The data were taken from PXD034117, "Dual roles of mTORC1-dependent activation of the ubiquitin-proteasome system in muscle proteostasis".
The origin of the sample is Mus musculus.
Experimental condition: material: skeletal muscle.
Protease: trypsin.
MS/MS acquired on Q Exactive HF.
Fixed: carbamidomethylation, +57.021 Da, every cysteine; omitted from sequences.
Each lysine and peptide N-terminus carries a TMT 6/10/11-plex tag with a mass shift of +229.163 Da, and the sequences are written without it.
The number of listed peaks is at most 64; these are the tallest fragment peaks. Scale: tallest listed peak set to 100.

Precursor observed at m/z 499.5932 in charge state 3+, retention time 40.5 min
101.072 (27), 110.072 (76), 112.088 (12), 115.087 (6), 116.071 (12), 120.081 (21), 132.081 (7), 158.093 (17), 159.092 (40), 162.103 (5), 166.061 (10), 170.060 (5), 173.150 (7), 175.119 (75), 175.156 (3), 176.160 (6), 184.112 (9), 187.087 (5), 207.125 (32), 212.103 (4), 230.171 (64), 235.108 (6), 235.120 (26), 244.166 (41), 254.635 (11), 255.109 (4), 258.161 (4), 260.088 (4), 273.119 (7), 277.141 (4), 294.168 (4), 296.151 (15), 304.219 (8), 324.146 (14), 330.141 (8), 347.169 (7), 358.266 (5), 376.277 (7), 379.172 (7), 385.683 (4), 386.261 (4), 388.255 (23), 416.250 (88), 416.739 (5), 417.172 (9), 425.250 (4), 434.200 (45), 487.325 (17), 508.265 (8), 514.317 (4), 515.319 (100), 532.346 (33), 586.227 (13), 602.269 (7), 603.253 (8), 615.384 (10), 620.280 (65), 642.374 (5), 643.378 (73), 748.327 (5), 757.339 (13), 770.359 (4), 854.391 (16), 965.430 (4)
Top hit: WVQPHWSGDR [very high, 99%]
Mods: only the fixed ones; Intensity explained: 76%; Bond coverage: 8 of 9; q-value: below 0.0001; Taxon: Mus musculus; Neutral mass: 1495.758 Da; Residues the ladder does not order: G8-D9
Annotation: y_1 175.119 | y_3 347.169 | y_4 434.200 | y_5 620.280 | y_6 757.339 | y_6^2+ 379.172 | y_7 854.391 | b_1 416.250 | b_2 515.319 | b_3 643.378 | y_1-17 158.093 | y_2-17 273.119 | y_3-17 330.141 | y_4-17 417.172 | y_5-18 602.269 | y_5-17 603.253 | y_8-17 965.430 | a_1 388.255 | a_2 487.325 | a_3 615.384 | int. PH-28 207.125 | int. PH 235.120 | int. SGD 260.088 | int. HW-28 296.151 | int. HW 324.146 | Imm-Q 101.072 | Imm-H 110.072 | Imm-R-17 112.088 | Imm-W 159.092 | cleaved tag 230.171